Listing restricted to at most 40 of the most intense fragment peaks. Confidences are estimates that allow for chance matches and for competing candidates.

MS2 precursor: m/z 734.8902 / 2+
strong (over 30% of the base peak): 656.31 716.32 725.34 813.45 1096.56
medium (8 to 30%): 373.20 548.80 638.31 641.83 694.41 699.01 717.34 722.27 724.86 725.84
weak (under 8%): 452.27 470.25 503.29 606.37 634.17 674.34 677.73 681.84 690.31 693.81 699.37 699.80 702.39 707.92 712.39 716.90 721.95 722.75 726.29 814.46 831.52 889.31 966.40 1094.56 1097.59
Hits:
  SVADPSVPNVQVTR 0.99
Chemical formula: C62H105N19O22; Intensity explained: 65%; Bonds covered: 8 of 13; Observed mass: 1467.766 Da; Termini: one end was not made by the enzyme
Ion assignments:
y(4): 503.29
y(6): 716.32
y(7): 813.45
y(10): 1096.56
y(10)²⁺: 548.80
y(11)²⁺: 606.37
y(12)²⁺: 641.83
b(4): 373.20
b(5): 470.25
b(7): 656.31
b(10): 966.40
b(11): 1094.56
y(6)-NH3: 699.37
b(5)-H2O: 452.27
b(7)-H2O: 638.31
parent-H2O²⁺: 725.84
y(7)+i: 814.46
y(10)+i: 1097.59

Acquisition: Protein cleavage by trypsin. Fragment m/z values are accurate only to about 0.5.